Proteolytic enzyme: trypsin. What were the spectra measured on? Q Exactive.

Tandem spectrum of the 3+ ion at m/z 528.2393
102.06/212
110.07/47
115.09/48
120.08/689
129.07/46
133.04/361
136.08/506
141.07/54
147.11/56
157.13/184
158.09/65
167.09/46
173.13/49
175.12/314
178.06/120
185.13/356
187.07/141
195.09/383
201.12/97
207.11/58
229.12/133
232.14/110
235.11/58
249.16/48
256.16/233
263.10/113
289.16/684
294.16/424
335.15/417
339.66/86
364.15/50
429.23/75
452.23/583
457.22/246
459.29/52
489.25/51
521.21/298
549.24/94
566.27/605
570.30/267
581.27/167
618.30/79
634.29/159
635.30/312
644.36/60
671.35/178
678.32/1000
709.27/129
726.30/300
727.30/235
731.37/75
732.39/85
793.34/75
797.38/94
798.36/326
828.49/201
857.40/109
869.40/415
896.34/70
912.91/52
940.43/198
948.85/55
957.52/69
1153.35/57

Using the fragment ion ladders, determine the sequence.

The precursor m/z of 528.2393 at charge 3+ translates to a neutral mass of 1581.696 Da.

The y-ion series, read from the C-terminus, with a start of 19.018 (water plus a proton):
y1 175.12: +156.10 = R
y2 232.14: +57.02 = G
y3 289.16: +57.02 = G
y4 452.23: +163.07 = Y
y5 566.27: +114.04 = N
y6 726.30: +160.03 = C(+57.02)
From the final y ion to the full peptide (MH+): 856.40 = an open gap

Reading the b ions from the N-terminus, with a proton (1.007) as the start:
b2 195.09: +194.08 = maybe G + H; order not shown
b3 294.16: +99.07 = V
b4 457.22: +163.06 = Y
b5 570.30: +113.08 = L/I
b6 671.35: +101.05 = T

Joining the ladders at b 671.35 and y 726.30: 186.06 = maybe W, or A + D, or E + G; order not shown

The steps fix <gap 194.08>VYLT<gap 186.06>C(cam)NYGGR, where a mass stands for residues that they leave open. L stands for leucine or isoleucine, which have the same mass.

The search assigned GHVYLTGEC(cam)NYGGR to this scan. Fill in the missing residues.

194.08: GH, 194.080 by calculation
186.06: GE, 186.064 by calculation
The peptide's calculated mass is 1581.699 Da.

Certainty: confident
Peaks accounted for:
m/z 289.16: y3
m/z 566.27: y5
m/z 452.23: y4
m/z 136.08: Y immonium
m/z 294.16: b3
m/z 195.09: b2
m/z 133.04: C(cam) immonium
m/z 175.12: y1
m/z 726.30: y6
m/z 570.30: b5
m/z 457.22: b4
m/z 102.06: E immonium
m/z 671.35: b6
m/z 187.07: internal GE
m/z 709.27: y6-NH3
m/z 232.14: y2
m/z 549.24: y5-NH3
m/z 429.23: a4
m/z 158.09: y1-NH3
m/z 110.07: H immonium
m/z 167.09: a2